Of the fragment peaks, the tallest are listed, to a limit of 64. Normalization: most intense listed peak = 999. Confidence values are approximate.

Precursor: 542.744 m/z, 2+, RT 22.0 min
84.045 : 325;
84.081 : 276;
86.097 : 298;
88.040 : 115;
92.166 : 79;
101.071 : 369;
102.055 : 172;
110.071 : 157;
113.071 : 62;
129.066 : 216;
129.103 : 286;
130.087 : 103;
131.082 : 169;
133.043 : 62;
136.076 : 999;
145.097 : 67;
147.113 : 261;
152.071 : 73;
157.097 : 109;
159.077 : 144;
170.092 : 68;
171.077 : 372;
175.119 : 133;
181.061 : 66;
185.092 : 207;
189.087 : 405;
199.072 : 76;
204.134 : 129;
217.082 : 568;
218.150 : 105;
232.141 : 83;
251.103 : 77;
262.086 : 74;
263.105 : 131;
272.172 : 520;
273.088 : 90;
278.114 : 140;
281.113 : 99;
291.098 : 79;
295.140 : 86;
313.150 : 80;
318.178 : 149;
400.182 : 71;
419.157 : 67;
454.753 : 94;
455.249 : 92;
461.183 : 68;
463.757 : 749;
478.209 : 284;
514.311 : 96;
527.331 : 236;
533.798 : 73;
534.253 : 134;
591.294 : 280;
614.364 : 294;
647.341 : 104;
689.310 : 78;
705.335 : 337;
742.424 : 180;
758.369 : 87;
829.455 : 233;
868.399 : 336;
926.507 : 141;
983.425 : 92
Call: TDYNLC[Carbamidomethyl]NGK
Certainty: secure, 99%
Close rivals: -
PTMs: carbamidomethylation on C6
Chemical formula: C44H69N13O17S
Intensity explained: 42%
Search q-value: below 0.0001
From protein: Calcium-dependent secretion activator 1 (Cadps, Q80TJ1)
Neutral mass: 1083.473 Da
Stretches of unproven order: none
Ion assignments:
84.045 : 325 = ?;
84.081 : 276 = imm. K-NH3;
86.097 : 298 = imm. L/I;
88.040 : 115 = imm. D;
92.166 : 79 = ?;
101.071 : 369 = ?;
102.055 : 172 = ?;
110.071 : 157 = ?;
113.071 : 62 = ?;
129.066 : 216 = ?;
129.103 : 286 = y1-H2O;
130.087 : 103 = y1-NH3;
131.082 : 169 = ?;
133.043 : 62 = imm. C(cam);
136.076 : 999 = imm. Y;
145.097 : 67 = ?;
147.113 : 261 = y1;
152.071 : 73 = ?;
157.097 : 109 = ?;
159.077 : 144 = ?;
170.092 : 68 = ?;
171.077 : 372 = ?;
175.119 : 133 = ?;
181.061 : 66 = ?;
185.092 : 207 = ?;
189.087 : 405 = a2;
199.072 : 76 = b2-H2O;
204.134 : 129 = y2;
217.082 : 568 = b2;
218.150 : 105 = ?;
232.141 : 83 = ?;
251.103 : 77 = ?;
262.086 : 74 = ?;
263.105 : 131 = ?;
272.172 : 520 = ?;
273.088 : 90 = ?;
278.114 : 140 = ?;
281.113 : 99 = ?;
291.098 : 79 = ?;
295.140 : 86 = ?;
313.150 : 80 = ?;
318.178 : 149 = y3;
400.182 : 71 = ?;
419.157 : 67 = ?;
454.753 : 94 = ?;
455.249 : 92 = ?;
461.183 : 68 = y4-NH3;
463.757 : 749 = ?;
478.209 : 284 = y4;
514.311 : 96 = ?;
527.331 : 236 = ?;
533.798 : 73 = ?;
534.253 : 134 = ?;
591.294 : 280 = y5;
614.364 : 294 = ?;
647.341 : 104 = ?;
689.310 : 78 = ?;
705.335 : 337 = y6;
742.424 : 180 = ?;
758.369 : 87 = ?;
829.455 : 233 = ?;
868.399 : 336 = y7;
926.507 : 141 = ?;
983.425 : 92 = y8

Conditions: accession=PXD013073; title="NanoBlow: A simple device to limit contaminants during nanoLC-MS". Sampled organism(s): Mus musculus. Experimental condition: material: brain tryptic digest; dose: 100 ng peptide injected. Cleaved with trypsin. For these measurements the instrument was Q Exactive and fragmentation was done by HCD.